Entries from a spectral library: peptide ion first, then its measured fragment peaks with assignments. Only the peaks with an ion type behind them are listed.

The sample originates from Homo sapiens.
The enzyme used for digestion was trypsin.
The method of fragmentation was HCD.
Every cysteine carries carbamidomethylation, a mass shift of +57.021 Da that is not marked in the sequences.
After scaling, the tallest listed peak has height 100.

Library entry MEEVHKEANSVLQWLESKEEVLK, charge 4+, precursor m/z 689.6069
(101.072,25.2%) imm Q
(102.056,21.3%) imm E
(104.054,100.0%) imm M
(110.072,36.0%) imm H
(129.103,60.1%) y1-18
(130.087,26.6%) y1-17
(147.113,53.4%) y1
(159.092,86.9%) imm W
(233.096,69.8%) a2
(242.150,23.4%) int. LQ
(259.092,11.8%) int. EE
(260.198,24.6%) y2
(261.091,79.4%) b2
(390.134,38.4%) b3
(416.745,15.1%) y7^2
(537.810,13.6%) y9^2
(617.356,17.5%) y5
(627.797,16.6%) b11^2
(630.849,23.1%) y10^2
(684.334,22.8%) b12^2
(685.348,31.1%) p-17^4
(685.602,19.0%) p-17^4 M+1
(686.365,35.9%) y11-17^2
(694.878,15.5%) y11^2
(745.456,14.0%) y6
(748.367,34.7%) b13^2
(756.408,42.6%) y19^3
(789.436,16.4%) y20^3
(841.410,11.5%) b14^2
(844.464,18.5%) y14^2
(875.461,45.9%) y22^3
(937.012,15.0%) y16^2
(943.505,13.3%) y8-18
(961.524,73.3%) y8
(1001.523,16.3%) y17^2
(1074.606,42.3%) y9
(1260.685,26.5%) y10
How sure: 99%

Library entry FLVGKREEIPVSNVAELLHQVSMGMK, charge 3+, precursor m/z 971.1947
(110.072,62.5%) imm H
(120.081,83.5%) imm F
(129.103,30.4%) y1-18
(147.113,48.9%) y1
(169.134,27.2%) int. PV-28
(197.129,25.0%) int. PV
(233.167,36.6%) a2
(261.162,26.8%) b2
(318.147,37.8%) y3-17
(335.177,27.7%) y3
(459.225,12.9%) y8^2
(478.279,26.2%) int. LHQV
(553.249,53.0%) y5
(652.323,24.6%) y6
(672.355,25.8%) y12^2
(735.412,71.2%) b13^2
(780.377,51.1%) y7
(784.943,55.2%) b14^2
(820.467,34.7%) b15^2
(884.983,49.0%) b16^2
(885.491,70.2%) b16^2 M+1
(917.434,100.0%) y8
(920.476,24.7%) y17^2
(920.982,33.3%) y17^2 M+1
(941.529,36.9%) b17^2
(959.533,38.7%) b8
(965.183,25.5%) p-18^3
(965.517,60.1%) p-17^3
(998.071,12.6%) b18^2
(1030.514,58.8%) y9
(1066.598,34.8%) b19^2
(1072.620,61.5%) b9
(1143.611,39.7%) y10
(1180.168,28.2%) b21^2
(1272.649,33.8%) y11
(1317.699,13.9%) b24^2
(1343.683,71.6%) y12
How sure: 99%